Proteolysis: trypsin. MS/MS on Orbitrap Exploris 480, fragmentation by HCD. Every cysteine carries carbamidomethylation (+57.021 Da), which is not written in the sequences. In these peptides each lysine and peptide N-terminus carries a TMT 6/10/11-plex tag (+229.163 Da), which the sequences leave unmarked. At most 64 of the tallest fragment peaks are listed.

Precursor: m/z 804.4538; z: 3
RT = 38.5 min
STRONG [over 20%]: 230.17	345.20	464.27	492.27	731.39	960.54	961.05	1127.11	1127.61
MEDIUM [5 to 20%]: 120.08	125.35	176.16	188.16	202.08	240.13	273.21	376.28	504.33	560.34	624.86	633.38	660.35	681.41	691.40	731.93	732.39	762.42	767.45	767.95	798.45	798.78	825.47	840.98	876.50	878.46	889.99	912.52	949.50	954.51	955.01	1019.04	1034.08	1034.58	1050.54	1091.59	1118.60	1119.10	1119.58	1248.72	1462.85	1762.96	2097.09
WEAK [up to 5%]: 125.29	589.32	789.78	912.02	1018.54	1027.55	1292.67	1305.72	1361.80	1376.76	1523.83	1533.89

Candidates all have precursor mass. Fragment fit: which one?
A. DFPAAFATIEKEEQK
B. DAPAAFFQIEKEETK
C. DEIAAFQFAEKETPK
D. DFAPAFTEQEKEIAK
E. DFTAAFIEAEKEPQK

DFPAAFATIEKEEQK, labeled A.

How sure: 0.99
Fragment assignments:
376.28 → y1
504.33 → y2
633.38 → y3
762.42 → y4
560.34 → y5^2+
1248.72 → y6
624.86 → y6^2+
1361.80 → y7
681.41 → y7^2+
1462.85 → y8
731.93 → y8^2+
1533.89 → y9
767.45 → y9^2+
840.98 → y10^2+
876.50 → y11^2+
912.02 → y12^2+
960.54 → y13^2+
1034.08 → y14^2+
345.20 → b1
492.27 → b2
589.32 → b3
660.35 → b4
731.39 → b5
878.46 → b6
949.50 → b7
1050.54 → b8
1292.67 → b10
825.47 → b11^2+
889.99 → b12^2+
954.51 → b13^2+
1018.54 → b14^2+
464.27 → a2
798.45 → precursor-18^3+
798.78 → precursor-17^3+
240.13 → int PAA
120.08 → immonium F
230.17 → intact tag
767.95 → y9^2+ isotope
912.52 → y12^2+ isotope
955.01 → b13^2+ isotope
961.05 → y13^2+ isotope
1019.04 → b14^2+ isotope
1034.58 → y14^2+ isotope